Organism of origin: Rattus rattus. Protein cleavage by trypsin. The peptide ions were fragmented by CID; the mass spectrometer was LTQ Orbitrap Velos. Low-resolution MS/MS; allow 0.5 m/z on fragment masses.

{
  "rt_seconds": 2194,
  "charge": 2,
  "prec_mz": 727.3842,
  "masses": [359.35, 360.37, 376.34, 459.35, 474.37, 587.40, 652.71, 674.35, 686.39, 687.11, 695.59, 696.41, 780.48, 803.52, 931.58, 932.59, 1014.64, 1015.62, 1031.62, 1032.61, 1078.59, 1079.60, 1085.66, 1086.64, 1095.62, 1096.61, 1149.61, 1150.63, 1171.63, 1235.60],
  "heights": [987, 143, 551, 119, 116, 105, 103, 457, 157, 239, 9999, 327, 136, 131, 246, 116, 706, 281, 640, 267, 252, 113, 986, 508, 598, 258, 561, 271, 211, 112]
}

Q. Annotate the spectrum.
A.
y3 +ALR	359.35
y4 +D	474.37
y6 +TV	674.35
y8 +QE	931.58
b1 +[iTRAQ8plex]-A	376.34
b4 +M[Oxidation]QE	780.48
b7 +TVD	1095.62
b8-NH3	1149.61
y3+i	360.37
y8+i	932.59
b7+i	1096.61
b8-NH3+i	1150.63

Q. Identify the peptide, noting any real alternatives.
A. [iTRAQ8plex]-AM[Oxidation]QETVDALR (0.99)

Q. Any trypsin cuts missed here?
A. The peptide contains none.

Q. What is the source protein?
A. Kinesin-like protein KIF21A (Kif21a, D3ZCG2, Rattus norvegicus), residues 441 to 450; it is shared, with other genes numbering 1.